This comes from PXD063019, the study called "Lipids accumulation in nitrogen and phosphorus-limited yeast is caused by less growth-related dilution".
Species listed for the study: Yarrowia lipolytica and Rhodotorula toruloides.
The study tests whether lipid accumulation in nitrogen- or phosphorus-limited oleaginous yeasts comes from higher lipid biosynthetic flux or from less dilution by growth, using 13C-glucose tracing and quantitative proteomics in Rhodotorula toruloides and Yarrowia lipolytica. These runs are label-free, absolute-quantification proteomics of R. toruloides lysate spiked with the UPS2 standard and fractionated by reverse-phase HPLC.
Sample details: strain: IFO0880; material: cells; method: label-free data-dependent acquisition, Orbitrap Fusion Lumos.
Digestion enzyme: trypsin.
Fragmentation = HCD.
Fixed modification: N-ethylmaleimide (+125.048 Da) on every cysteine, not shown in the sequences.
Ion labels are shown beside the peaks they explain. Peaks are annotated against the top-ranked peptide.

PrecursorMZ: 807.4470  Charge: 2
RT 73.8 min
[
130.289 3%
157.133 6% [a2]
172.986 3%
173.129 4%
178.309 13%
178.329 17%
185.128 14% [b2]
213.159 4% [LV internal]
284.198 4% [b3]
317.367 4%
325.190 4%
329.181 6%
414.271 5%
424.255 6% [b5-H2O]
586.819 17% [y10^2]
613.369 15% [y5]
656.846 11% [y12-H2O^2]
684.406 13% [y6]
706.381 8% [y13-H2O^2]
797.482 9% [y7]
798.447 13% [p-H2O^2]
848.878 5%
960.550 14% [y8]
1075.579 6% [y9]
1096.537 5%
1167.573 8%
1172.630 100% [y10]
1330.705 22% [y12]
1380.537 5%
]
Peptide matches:
1. ALVGTPDYIAPEVLR | 99%
Calculated monoisotopic mass: 1612.8825 Da; Mass error: -1.9 ppm; Backbone bonds with an ion: 8 of 14; Neutral mass: 1612.879 Da; Order not fixed by the main ion series: A1-L2, G4-T5, P11-R15